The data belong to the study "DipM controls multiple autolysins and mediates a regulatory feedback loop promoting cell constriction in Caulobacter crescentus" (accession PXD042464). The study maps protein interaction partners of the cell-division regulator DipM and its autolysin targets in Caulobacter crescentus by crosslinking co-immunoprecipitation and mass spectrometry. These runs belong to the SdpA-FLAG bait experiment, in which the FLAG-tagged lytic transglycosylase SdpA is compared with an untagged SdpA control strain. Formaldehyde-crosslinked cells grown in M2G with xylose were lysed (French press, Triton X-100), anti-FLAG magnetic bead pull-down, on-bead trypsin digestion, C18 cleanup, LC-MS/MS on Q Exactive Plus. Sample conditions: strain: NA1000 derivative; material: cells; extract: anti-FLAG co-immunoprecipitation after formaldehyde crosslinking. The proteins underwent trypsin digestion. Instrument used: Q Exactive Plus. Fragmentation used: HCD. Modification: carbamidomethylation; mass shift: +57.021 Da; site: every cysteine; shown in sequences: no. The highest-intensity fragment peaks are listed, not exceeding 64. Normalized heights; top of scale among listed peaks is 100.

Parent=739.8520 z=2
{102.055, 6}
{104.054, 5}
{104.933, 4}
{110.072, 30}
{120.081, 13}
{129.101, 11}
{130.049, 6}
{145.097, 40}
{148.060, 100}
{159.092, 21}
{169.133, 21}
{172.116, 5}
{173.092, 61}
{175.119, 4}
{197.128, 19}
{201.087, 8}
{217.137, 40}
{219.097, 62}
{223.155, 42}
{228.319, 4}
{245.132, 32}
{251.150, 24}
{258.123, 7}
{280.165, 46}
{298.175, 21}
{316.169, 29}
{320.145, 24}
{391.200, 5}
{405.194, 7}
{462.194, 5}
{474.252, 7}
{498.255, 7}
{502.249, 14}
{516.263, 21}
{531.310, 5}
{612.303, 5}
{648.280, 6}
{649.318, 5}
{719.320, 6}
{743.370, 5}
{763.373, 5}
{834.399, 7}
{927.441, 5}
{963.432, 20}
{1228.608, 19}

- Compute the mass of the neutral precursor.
  M = (m/z − 1.00728) × 2 = 1477.689 Da.

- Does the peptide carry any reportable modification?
  Modifications to report: none.

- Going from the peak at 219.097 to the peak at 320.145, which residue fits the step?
  The difference is 101.048, which corresponds to threonine (T), residue mass 101.048.

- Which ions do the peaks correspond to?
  {"148.060": "y1 +E", "219.097": "y2 +A", "320.145": "y3 +T", "516.263": "y5 +PV", "245.132": "b2 +MI", "316.169": "b3 +A", "502.249": "b4 +W", "649.318": "b5 +F", "834.399": "b8 +GGA", "963.432": "b9 +E", "130.049": "y1-H2O", "201.087": "y2-H2O", "498.255": "y5-H2O", "217.137": "a2", "474.252": "a4", "145.097": "int. TA-CO", "169.133": "int. PV-CO", "173.092": "int. TA", "197.128": "int. PV", "258.123": "int. AW", "280.165": "int. PVT-H2O", "298.175": "int. PVT", "405.194": "int. AWF", "102.055": "E immonium", "104.054": "M immonium", "120.081": "F immonium", "159.092": "W immonium"}

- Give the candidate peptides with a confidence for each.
  MIAWFGGAEPVTAE
Certainty: almost certain, 99%